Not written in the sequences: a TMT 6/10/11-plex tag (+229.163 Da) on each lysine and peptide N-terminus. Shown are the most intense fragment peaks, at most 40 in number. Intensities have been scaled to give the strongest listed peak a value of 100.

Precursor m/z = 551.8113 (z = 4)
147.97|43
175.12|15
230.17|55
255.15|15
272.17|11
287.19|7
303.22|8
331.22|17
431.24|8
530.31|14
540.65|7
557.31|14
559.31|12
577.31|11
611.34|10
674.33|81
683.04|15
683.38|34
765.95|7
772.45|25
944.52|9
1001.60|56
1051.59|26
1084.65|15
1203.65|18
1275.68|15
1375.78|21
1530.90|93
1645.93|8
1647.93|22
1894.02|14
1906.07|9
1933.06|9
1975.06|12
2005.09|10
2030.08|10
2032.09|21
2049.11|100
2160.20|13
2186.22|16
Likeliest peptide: SNQN[+0.9840]GKDSKPSTPR
Match probability: 99%
PTMs: deamidation on N4
Formula: C84[13C]12H161N24[15N]3O31
Calculated mass: 2203.2165 Da
Backbone bonds with an ion: 9 of 13
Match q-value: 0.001
Peak labels: y1+ at 175.12, intact tag at 230.17, y2-NH3+ at 255.15, y2+ at 272.17, b2+ at 431.24, int. N[+0.9840]GK at 530.31, y5+ at 557.31, b3+ at 559.31, b11+++ at 611.34, b4+ at 674.33, y10++ at 765.95, y13++ at 944.52, y7+ at 1001.60, b7+ at 1203.65, y10+ at 1530.90, y11+ at 1645.93, b9+ at 1647.93, b12+ at 1933.06

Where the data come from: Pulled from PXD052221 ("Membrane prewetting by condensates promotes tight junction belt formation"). Organism of origin: Canis lupus familiaris. Time-resolved APEX2 proximity proteomics of ZO-1 in MDCK-II cells after a calcium switch, to follow how tight junction composition changes during belt assembly. Samples are compared with the calcium-depleted state (time zero) using TMT10plex labelling. Conditions of this sample: strain: MDCK-II. Enzyme: trypsin. Data acquired on Orbitrap Fusion Lumos.